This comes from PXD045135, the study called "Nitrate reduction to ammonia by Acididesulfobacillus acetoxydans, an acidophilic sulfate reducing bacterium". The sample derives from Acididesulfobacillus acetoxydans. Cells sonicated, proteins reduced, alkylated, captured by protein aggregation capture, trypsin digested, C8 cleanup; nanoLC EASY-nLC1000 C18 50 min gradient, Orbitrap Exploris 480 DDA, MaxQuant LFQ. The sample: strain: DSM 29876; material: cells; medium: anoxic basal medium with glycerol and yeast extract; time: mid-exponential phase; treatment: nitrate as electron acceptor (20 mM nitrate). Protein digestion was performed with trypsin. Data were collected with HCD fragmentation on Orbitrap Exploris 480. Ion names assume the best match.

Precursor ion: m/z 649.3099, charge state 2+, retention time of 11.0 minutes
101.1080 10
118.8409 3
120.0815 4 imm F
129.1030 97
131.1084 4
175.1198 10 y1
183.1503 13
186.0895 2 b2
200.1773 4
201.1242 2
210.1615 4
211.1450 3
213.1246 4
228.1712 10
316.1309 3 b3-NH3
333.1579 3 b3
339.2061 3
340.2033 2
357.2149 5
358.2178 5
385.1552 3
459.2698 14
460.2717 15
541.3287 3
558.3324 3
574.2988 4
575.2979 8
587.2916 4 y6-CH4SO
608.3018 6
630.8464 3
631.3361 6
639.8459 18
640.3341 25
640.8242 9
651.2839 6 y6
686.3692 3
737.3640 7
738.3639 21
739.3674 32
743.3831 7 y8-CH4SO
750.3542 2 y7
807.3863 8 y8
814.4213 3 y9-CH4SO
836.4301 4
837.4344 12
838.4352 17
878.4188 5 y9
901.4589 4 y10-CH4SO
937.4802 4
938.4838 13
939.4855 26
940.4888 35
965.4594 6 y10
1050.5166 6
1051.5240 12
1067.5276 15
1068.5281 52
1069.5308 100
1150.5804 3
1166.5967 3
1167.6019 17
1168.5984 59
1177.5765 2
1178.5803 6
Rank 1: QGFSAGVNM[+15.9949]TGGR
Assignment confidence: probable
Other possibilities: n/a
Elemental formula: C52H84N18O19S
Theoretical neutral mass: 1296.5881 Da
Error: +13.2 ppm
Matched intensity: 8%
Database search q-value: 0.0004
Protein match: NADH-dependent phenylglyoxylate dehydrogenase subunit epsilon (DEACI_1343, A0A8S0X4C0)